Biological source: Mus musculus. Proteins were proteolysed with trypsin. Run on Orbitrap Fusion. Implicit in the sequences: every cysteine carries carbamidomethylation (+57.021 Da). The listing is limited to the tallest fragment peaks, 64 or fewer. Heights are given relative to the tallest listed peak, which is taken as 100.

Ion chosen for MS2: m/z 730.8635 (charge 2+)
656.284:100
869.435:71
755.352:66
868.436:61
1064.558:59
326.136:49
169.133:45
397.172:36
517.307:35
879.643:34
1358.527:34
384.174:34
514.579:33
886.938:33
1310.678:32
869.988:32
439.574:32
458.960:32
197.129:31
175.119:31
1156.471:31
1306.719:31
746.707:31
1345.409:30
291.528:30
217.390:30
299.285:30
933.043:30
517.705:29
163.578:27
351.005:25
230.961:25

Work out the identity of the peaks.
175.119	y(1) +R
656.284	y(5)
755.352	y(6) +V
868.436	y(7) +L
1064.558	y(9) +PV
326.136	b(3) +(pyro)-QVD
397.172	b(4) +A

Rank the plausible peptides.
1. (pyro)-QVDAPVLVAYCSR (99%)

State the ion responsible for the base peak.
m/z 656.284 corresponds to y(5), i.e. the last 5 residues (AYCSR), charge 1+.

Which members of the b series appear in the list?
b3 and b4.